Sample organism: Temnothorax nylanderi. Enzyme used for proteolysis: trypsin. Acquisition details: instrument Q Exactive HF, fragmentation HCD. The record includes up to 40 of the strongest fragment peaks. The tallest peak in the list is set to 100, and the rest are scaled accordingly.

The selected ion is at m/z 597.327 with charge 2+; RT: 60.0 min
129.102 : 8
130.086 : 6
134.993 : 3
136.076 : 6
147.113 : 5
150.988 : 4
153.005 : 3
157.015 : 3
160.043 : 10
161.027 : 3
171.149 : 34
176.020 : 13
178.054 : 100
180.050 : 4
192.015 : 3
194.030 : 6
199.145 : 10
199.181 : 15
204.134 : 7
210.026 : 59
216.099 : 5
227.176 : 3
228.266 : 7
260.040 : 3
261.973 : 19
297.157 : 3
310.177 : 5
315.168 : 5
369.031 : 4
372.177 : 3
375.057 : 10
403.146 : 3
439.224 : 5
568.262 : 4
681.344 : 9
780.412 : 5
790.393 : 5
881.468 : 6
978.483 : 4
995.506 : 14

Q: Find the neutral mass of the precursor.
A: Subtract 1.00728 from the m/z and multiply the result by 2: 1192.639 Da.

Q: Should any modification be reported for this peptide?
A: No, none.

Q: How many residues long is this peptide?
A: The peptide has 10 residues.

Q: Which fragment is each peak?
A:
147.11	y1
310.18	y2
439.22	y3
568.26	y4
681.34	y5
780.41	y6
881.47	y7
995.51	y8
199.15	b2
129.10	y1-H2O
130.09	y1-NH3
978.48	y8-NH3
171.15	a2
297.16	internal-VNT-H2O
315.17	internal-VNT
372.18	internal-LEE
136.08	Y immonium

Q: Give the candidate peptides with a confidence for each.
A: VVNTVLEEYK [99%]